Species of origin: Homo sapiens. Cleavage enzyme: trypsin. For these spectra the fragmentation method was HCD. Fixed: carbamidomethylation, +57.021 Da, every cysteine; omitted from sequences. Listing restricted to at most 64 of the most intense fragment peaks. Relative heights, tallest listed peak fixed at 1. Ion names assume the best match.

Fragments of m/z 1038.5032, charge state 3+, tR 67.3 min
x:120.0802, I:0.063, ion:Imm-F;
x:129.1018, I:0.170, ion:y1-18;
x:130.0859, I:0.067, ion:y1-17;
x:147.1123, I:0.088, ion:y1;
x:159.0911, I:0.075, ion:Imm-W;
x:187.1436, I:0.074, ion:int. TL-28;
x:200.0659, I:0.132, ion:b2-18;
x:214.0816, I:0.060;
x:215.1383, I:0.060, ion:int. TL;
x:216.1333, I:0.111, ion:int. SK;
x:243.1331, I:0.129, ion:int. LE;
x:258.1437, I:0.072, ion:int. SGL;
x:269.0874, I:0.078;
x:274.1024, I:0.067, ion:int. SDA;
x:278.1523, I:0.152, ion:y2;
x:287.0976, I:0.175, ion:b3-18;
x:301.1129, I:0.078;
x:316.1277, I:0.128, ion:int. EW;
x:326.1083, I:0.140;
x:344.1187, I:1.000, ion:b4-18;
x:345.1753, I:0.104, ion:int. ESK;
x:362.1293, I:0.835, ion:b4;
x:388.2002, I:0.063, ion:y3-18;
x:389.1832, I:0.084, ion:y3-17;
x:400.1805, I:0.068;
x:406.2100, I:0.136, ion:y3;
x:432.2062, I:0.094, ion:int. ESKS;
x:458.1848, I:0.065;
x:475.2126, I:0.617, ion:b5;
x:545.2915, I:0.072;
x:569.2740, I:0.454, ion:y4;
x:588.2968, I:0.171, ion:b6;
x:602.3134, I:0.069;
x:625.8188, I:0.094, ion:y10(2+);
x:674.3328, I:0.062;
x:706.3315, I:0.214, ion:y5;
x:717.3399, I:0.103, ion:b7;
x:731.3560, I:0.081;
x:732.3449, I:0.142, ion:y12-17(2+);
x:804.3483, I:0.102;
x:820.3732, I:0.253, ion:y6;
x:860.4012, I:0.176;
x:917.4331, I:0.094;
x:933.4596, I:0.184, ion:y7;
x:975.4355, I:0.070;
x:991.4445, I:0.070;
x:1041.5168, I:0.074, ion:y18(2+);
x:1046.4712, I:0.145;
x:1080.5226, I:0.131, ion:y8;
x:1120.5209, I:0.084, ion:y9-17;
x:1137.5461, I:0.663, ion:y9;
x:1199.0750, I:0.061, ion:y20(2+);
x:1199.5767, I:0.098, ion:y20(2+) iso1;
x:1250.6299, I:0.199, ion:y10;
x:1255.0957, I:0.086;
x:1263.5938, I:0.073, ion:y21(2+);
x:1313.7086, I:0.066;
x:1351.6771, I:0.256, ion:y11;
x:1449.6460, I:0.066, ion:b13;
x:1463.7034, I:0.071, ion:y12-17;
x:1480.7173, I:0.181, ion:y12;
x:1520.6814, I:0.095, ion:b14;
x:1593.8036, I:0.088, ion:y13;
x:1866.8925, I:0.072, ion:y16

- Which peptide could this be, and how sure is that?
  [Carbamyl]-SSSGLLEWESKSDALETLGFLNHYQMK
Certainty: confident

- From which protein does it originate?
  Heterogeneous nuclear ribonucleoprotein L (HNRNPL, P14866), residues 542 to 568.